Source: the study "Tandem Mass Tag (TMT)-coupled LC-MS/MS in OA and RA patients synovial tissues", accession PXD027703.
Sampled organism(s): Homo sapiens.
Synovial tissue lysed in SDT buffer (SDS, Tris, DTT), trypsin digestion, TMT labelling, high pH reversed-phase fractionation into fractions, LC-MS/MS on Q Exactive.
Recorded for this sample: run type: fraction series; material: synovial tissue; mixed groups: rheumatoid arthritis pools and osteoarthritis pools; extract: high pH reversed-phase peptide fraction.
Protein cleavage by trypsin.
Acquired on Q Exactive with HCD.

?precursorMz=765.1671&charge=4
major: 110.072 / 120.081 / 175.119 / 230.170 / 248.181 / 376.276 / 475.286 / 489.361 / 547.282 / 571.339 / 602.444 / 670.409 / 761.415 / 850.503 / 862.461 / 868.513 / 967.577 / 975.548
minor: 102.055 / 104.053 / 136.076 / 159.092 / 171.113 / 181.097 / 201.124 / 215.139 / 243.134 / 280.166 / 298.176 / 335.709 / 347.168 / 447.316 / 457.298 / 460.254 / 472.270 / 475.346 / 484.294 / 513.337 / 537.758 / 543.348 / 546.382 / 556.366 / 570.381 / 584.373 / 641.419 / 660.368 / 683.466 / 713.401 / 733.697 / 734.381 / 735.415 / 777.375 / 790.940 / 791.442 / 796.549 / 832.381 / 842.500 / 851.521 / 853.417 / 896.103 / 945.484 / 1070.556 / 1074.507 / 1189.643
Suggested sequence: [+229.1629]-QNVVPTVLALGSDVDMDVLTTLSLGDR
Confidence in the match: almost certain, 99%
Other possibilities: nothing close
Backbone bonds with an ion: 14 of 26 | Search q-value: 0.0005 | Organism: Homo sapiens | Order not fixed by the main ion series: Q1-N2, P5-T6, L8-M16, D17-V18, G25-D26
Fragment annotation: 670.409: b4; 230.170: intact tag; 571.339: b3; 862.461: y8; 175.119: y1; 975.548: y9; 547.282: y5; 967.577: b7; 850.503: b6-18; 868.513: b6; 761.415: y7; 660.368: y6; 280.166: int. VPT-18; 472.270: b2; 104.053: imm(M); 347.168: y3; 1189.643: y11; 543.348: a3; 298.176: int. VPT; 460.254: y4